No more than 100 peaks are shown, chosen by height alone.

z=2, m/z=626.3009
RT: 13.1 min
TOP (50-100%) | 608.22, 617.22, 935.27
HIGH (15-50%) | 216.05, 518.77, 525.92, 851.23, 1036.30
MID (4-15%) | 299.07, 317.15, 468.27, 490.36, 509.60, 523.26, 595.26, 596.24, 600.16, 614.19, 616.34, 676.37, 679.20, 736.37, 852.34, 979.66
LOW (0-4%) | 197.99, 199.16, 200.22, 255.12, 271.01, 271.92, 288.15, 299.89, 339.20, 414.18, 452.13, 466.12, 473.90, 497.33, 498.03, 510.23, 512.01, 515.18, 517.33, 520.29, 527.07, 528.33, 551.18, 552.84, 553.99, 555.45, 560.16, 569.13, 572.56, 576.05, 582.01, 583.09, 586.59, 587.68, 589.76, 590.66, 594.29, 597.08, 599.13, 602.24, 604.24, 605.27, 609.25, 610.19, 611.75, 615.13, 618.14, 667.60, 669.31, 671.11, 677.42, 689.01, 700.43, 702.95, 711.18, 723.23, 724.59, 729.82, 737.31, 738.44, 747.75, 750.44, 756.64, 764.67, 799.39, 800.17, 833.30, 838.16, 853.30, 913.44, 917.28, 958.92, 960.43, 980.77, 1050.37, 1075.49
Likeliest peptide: NTTPDSITM[Oxidation]QK, probability 99%
Modified residues: oxidation on M9
Theoretical neutral mass: 1250.5813 Da
Intensity explained: 40%
Backbone bonds with an ion: 5 of 10
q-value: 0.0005
Measured neutral mass: 1250.587 Da
Identified fragments: y4 at 523.26, y6 at 723.23, y8 at 935.27, y9 at 1036.30, y9²⁺ at 518.77, b2 at 216.05, b3 at 317.15, b6 at 616.34, b3-H2O at 299.07, b6-NH3 at 599.13, p-H2O²⁺ at 617.22

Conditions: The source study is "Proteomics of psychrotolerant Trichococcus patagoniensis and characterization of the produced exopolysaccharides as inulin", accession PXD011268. The sample was sourced from Trichococcus patagoniensis. Experimental condition: strain: DSM 18806T; material: cells; treatment: growth at 30 °C; extract: French press lysate, in-gel tryptic digest; fraction: gel slice b. Digestion of the proteins employed trypsin. Data were collected with CID fragmentation on LTQ Orbitrap. Fragments were measured at unit resolution, so match them within 0.5 m/z.